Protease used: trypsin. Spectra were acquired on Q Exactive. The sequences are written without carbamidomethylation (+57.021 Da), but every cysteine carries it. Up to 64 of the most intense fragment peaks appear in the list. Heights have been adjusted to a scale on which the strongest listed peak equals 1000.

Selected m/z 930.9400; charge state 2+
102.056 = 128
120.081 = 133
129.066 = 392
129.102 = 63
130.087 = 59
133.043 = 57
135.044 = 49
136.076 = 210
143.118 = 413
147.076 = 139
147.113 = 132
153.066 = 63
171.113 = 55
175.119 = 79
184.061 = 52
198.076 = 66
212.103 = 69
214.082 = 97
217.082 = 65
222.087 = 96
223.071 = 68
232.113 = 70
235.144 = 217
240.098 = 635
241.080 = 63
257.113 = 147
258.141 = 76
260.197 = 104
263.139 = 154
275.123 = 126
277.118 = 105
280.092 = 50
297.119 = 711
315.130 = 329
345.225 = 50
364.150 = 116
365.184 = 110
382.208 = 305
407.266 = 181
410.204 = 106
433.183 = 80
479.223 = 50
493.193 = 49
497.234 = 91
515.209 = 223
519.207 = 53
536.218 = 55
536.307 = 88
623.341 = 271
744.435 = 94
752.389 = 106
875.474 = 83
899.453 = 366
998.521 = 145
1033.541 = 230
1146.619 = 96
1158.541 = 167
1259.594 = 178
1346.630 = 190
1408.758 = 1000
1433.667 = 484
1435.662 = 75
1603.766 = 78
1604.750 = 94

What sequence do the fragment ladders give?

Neutral precursor mass: 1859.865 Da, from m/z 930.9400 at charge 2+.

Beginning at water plus a proton (19.018), read the y ions from the C-terminus:
y1 147.113: +128.095 = K
y2 260.197: +113.084 = L/I
y3 407.266: +147.069 = F
y4 536.307: +129.041 = E
y5 623.341: +87.034 = S
y6 752.389: +129.048 = E
y7 899.453: +147.064 = F
y8 998.521: +99.068 = V
y9 1158.541: +160.020 = C(+57.02)
y10 1259.594: +101.053 = T
y11 1346.630: +87.036 = S
y12 1433.667: +87.037 = S
y14 1603.766: +170.099 = maybe A + V, or G + L/I; order not shown
Mass difference, last y ion to MH+: 257.11 = maybe A + W, or E + Q; order not shown

Combined: (257.11 Da)(170.099 Da)SSTCVFESEFLK. These steps give only the mass of each gap. I and L are not distinguished.

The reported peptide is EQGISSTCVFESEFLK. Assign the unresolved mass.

257.11: EQ, 257.101 by calculation
170.099: GI, 170.106 by calculation
The whole peptide comes to 1859.861 Da, against 1859.865 measured.

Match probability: 99%
Assignments: 102.056 [a1], 120.081 [imm F], 129.102 [y1-H2O], 130.087 [y1-NH3], 133.043 [imm C(cam)], 143.118 [int GI-CO], 147.113 [y1], 171.113 [int GI], 217.082 [int ES], 240.098 [b2-H2O], 241.080 [b2-NH3], 260.197 [y2], 277.118 [int FE], 297.119 [b3-H2O], 315.130 [b3], 364.150 [int FES], 407.266 [y3], 410.204 [b4-H2O], 493.193 [int FESE], 497.234 [b5-H2O], 536.218 [int CVFE], 536.307 [y4], 623.341 [y5], 752.389 [y6], 899.453 [y7], 998.521 [y8], 1158.541 [y9], 1259.594 [y10], 1346.630 [y11], 1433.667 [y12], 1603.766 [y14]